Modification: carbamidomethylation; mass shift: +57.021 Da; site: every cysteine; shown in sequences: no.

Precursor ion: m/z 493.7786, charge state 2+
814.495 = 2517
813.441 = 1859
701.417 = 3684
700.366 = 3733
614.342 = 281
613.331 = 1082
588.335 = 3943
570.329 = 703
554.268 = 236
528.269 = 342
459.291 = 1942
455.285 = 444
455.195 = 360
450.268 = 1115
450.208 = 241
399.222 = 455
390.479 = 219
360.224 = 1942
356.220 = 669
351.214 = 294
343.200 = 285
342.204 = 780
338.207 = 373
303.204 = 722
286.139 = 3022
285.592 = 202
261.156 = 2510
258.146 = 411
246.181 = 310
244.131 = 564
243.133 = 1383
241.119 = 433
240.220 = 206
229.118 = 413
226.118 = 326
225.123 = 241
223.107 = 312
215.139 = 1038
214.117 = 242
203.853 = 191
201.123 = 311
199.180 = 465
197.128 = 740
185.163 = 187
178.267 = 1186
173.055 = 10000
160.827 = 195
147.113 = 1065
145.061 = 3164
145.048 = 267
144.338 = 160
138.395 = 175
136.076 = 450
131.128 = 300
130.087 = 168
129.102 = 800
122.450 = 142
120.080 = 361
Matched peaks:
y1 147.113
y2 261.156
y3 360.224
y4 459.291
y5 588.335
y6 701.417
y6(2+) 351.214
y7 814.495
b1 173.055
b2 286.139
b3 399.222
b4 528.269
y1-H2O 129.102
y1-NH3 130.087
y2-NH3 244.131
y3-NH3 343.200
y5-H2O 570.329
y6-H2O(2+) 342.204
a1 145.061
a2 258.146
int(EV-CO) 201.123
int(VN) 214.117
int(LE-CO) 215.139
int(LE-H2O) 225.123
int(EV) 229.118
int(LE) 243.133
int(LLE-H2O) 338.207
int(LLE) 356.220
int(LLEV) 455.285
Proposed peptide: [+43.0058]-ELLEVVNK
Confidence in the match: 0.90
Modified residues: carbamylation on the N-terminus; Chemical formula: C43H75N11O15; Theoretical neutral mass: 985.5444 Da; Organism: Mus musculus

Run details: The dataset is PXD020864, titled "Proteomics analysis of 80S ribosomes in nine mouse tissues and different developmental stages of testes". Organism(s): Mus musculus. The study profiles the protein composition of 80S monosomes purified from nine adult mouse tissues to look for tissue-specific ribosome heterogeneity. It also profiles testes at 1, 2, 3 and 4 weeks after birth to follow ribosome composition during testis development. The peptides result from digestion with trypsin. Acquired on Orbitrap Fusion Lumos with HCD.